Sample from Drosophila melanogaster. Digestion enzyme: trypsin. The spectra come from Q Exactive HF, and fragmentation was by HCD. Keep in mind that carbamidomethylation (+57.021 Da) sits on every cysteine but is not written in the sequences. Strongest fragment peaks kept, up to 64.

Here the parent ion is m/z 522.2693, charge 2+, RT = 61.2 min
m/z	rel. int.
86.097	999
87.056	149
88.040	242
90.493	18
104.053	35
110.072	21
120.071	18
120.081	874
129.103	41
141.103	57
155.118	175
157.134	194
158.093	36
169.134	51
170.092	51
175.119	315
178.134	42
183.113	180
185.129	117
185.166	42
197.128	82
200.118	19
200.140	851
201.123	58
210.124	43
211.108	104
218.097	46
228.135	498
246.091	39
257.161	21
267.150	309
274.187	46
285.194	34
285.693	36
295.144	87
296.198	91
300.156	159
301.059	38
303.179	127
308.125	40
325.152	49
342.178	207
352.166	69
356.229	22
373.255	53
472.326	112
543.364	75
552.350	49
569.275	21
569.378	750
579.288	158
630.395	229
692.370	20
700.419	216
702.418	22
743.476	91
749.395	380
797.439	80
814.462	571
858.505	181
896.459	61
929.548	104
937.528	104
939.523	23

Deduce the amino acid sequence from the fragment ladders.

For the precursor at m/z 522.2693 in charge state 2+, the neutral mass is 1042.524 Da.

y series, C-terminal residue first, counted from water plus a proton (19.018):
y1 175.119: +156.101 = R
y2 303.179: +128.060 = Q
y4 579.288: +276.109 = a gap consistent with E + F
y5 692.370: +113.082 = L/I
y6 749.395: +57.025 = G
y7 896.459: +147.064 = F
Last y ion to MH+: 147.07 = F

With a proton (1.007) as the starting point, the b ladder from the N-terminus reads:
b2 295.144: +294.137 = maybe F + F
b3 352.166: +57.022 = G

The steps fix FFGL<gap 276.109>QR, where a mass stands for residues that they leave open. Any L could be I.

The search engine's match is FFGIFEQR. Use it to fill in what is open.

- FE: calculated 276.111, observed 276.109
Peptide mass: 1042.524 Da (calculated).

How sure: very strong, 99%
Interpreted peaks:
| m/z | ion |
|---|---|
| 86.097 | Imm-L/I |
| 120.081 | Imm-F |
| 749.395 | y6 |
| 175.119 | y1 |
| 267.150 | a2 |
| 579.288 | y4 |
| 303.179 | y2 |
| 295.144 | b2 |
| 352.166 | b3 |
| 896.459 | y7 |
| 158.093 | y1-NH3 |
| 692.370 | y5 |